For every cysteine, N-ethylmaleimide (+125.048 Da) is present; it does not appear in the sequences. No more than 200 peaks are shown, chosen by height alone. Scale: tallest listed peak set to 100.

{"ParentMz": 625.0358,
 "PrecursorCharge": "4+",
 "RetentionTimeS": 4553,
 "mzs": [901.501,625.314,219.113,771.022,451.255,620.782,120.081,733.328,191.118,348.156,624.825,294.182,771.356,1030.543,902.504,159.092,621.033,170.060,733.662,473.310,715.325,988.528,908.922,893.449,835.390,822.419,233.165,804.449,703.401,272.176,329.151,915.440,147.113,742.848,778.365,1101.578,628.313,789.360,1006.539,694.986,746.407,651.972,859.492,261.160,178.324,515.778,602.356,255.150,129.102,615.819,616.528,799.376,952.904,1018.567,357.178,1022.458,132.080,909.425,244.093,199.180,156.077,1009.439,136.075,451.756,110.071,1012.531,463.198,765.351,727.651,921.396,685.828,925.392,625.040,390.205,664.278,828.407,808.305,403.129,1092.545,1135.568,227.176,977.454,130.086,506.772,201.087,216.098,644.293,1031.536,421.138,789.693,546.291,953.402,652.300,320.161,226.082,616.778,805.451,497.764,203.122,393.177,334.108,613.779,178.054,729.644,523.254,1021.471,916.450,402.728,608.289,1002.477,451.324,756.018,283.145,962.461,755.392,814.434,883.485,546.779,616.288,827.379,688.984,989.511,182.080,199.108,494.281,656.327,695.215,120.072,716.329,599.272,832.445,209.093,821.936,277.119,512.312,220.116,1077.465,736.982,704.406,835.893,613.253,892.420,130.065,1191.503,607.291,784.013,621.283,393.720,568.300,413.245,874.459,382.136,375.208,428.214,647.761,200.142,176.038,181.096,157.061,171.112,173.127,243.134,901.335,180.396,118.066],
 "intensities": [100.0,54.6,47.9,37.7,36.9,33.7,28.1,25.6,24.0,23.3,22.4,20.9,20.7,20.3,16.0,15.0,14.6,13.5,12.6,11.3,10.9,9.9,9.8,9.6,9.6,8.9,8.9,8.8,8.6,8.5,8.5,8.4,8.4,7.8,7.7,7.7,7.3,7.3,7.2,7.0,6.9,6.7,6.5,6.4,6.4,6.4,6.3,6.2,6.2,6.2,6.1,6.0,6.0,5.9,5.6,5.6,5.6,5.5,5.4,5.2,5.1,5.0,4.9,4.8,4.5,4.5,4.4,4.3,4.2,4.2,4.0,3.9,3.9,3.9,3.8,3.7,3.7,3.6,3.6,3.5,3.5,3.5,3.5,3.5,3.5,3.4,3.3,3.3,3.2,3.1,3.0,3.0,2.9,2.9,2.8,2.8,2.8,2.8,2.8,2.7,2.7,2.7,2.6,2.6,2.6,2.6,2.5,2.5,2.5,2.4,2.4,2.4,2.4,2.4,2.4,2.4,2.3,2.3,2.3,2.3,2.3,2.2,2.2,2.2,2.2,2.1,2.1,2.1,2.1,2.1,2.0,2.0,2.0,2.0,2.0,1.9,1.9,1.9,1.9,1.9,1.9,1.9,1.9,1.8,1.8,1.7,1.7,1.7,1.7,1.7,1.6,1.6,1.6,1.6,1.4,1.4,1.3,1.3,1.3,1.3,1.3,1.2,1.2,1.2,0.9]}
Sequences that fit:
#1 WLDEHFNANDYSIVRCDFK (99%)
Modified residues: only the fixed ones; Theoretical neutral mass: 2496.1168 Da; Explained intensity: 30%; Bonds covered: 13 of 18; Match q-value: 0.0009; Protein: Elongation factor 1-gamma 1 (FGENESH: predicted gene_11.40, A0A0K3CL51); Protein positions: 286-304; Neutral mass: 2496.114 Da
Fragment assignments: 110.071 [imm. H], 120.081 [imm. F], 129.102 [y1-H2O+], 130.086 [y1-NH3+], 136.075 [imm. Y], 147.113 [y1+], 159.092 [imm. W], 272.176 [a2+], 294.182 [y2+], 382.136 [DEH internal], 463.198 [b7-NH3++], 546.779 [y8++], 613.253 [b10-NH3++], 620.782 [precursor-NH3++++], 621.033 [precursor-NH3++++ isotope], 621.283 [precursor-NH3++++ 2nd isotope], 625.040 [precursor++++], 628.313 [y9++], 651.972 [y15+++], 685.828 [y10++], 694.986 [y16+++], 733.328 [y17+++], 733.662 [y17+++ isotope], 742.848 [y11++], 771.022 [y18+++], 771.356 [y18+++ isotope], 778.365 [y12++], 835.390 [y13++], 835.893 [y13++ isotope], 908.922 [y14++], 909.425 [y14++ isotope], 925.392 [b7-NH3+], 977.454 [y15++], 1092.545 [y8+]

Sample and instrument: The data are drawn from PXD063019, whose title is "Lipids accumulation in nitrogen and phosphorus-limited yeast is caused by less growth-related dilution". Species listed for the study: Yarrowia lipolytica and Rhodotorula toruloides. Conditions of this sample: strain: IFO0880; material: cells; method: label-free data-dependent acquisition, Orbitrap Fusion Lumos. Digested with trypsin. Dissociation method: HCD.